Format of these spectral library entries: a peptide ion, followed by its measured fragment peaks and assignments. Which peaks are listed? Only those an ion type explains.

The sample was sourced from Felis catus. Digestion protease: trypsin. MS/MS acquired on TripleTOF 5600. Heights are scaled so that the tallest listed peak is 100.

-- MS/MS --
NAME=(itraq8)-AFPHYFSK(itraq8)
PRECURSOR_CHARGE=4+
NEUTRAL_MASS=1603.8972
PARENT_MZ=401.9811
Product m/z & RA & label \\
376.247 & 100 & b(1) \\
305.209 & 65 & intact tag \\
523.315 & 31 & b(2) \\
110.071 & 23 & immonium H \\
136.076 & 18 & immonium Y \\
451.313 & 13 & y(1) \\
379.211 & 7 & b(4)^2 \\
495.321 & 7 & a(2) \\
348.247 & 6 & a(1) \\
685.420 & 5 & y(3) \\
620.363 & 5 & b(3) \\
848.475 & 5 & y(4) \\
538.344 & 4 & y(2) \\
398.179 & 3 & internal PHY \\
757.412 & 2 & b(4) \\
Match probability: 99%